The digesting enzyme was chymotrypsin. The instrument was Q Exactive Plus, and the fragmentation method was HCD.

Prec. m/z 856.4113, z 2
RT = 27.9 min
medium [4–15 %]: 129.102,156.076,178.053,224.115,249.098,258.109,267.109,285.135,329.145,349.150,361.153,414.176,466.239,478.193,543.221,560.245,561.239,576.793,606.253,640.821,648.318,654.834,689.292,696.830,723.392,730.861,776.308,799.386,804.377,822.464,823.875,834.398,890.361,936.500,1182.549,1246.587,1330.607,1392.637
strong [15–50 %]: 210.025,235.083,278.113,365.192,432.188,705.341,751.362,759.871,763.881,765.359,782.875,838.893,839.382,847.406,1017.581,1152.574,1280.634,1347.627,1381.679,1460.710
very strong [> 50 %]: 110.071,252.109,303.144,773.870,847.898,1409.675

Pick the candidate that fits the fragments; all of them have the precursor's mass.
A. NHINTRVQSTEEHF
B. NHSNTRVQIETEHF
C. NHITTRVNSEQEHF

C
Totals of matched b and y ions: 14 for A, 11 for B and 23 for C.

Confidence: confident
Peaks accounted for: 110.071: imm. H | 224.115: a2 | 235.083: b2-NH3 | 249.098: int EH-H2O | 252.109: b2 | 258.109: int EQ | 267.109: int EH | 285.135: y2-H2O | 303.144: y2 | 365.192: b3 | 414.176: y3-H2O | 432.188: y3 | 466.239: b4 | 543.221: y4-NH3 | 560.245: y4 | 576.793: b10++ | 640.821: b11++ | 689.292: y5 | 696.830: b12-NH3++ | 705.341: b12++ | 723.392: b6 | 730.861: y12++ | 765.359: b13-NH3++ | 773.870: b13++ | 799.386: y13++ | 822.464: b7 | 847.406: prec-H2O++ | 847.898: prec-NH3++ | 890.361: y7 | 936.500: b8 | 1152.574: b10 | 1246.587: y10 | 1280.634: b11 | 1330.607: y11-NH3 | 1347.627: y11 | 1381.679: a12 | 1392.637: b12-NH3 | 1409.675: b12 | 1460.710: y12